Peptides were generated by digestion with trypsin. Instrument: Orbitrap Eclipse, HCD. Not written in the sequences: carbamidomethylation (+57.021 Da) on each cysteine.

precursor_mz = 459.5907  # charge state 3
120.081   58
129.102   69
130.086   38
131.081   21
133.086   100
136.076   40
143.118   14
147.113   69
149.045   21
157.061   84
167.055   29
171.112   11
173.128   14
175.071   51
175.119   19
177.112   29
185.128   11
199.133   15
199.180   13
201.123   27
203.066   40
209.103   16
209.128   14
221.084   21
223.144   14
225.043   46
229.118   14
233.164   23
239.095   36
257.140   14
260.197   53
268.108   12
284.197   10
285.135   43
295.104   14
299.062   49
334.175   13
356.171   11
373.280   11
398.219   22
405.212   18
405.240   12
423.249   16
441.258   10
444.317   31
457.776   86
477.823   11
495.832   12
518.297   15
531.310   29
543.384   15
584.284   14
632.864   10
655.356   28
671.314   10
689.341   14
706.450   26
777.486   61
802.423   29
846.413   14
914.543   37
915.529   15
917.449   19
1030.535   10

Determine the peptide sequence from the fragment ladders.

Precursor: m/z 459.5907; charge: 3+; neutral mass: 1375.750 Da.

y ladder, starting at 19.018 for water plus a proton, read from the C-terminus:
y1 147.113: +128.095 = K
y2 260.197: +113.084 = L/I
y3 373.280: +113.083 = L/I
y4 444.317: +71.037 = A
y5 543.384: +99.067 = V
y6 706.450: +163.066 = Y
y7 777.486: +71.036 = A
y8 914.543: +137.057 = H
From the final y ion to the full peptide (MH+): 462.21 = residues not identified by this step

b ladder, read from the N-terminal end, beginning with a proton (1.007):
b2 203.066: +202.059 = a gap, perhaps A + M, or D + S
b(n) 671.314: +468.248 = residues not identified by this step

The complement of y 914.543 lies 260.16 from b 203.066: a gap, perhaps F + L/I

Partial sequence: [202.059 Da][260.16 Da]HAYVALLK. I and L are not distinguished.

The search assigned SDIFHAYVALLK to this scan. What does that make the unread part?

202.059 Da is SD, whose residues add up to 202.059.
260.16 Da is IF, whose residues add up to 260.152.
Calculated mass 1375.750 Da; observed 1375.750 Da.

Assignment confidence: 99%
What each peak is:
- immonium F, 120.08
- y(1)-18, 129.10
- y(1)-17, 130.09
- immonium Y, 136.08
- y(1), 147.11
- a(2), 175.07
- b(2), 203.07
- y(2), 260.20
- internal-VAL, 284.20
- internal-AYV, 334.18
- internal-FHA, 356.17
- y(3), 373.28
- internal-IFH, 398.22
- internal-AYVA, 405.21
- y(4), 444.32
- y(8)^2, 457.78
- y(9)^2, 531.31
- y(5), 543.38
- b(6), 671.31
- y(6), 706.45
- y(7), 777.49
- y(8), 914.54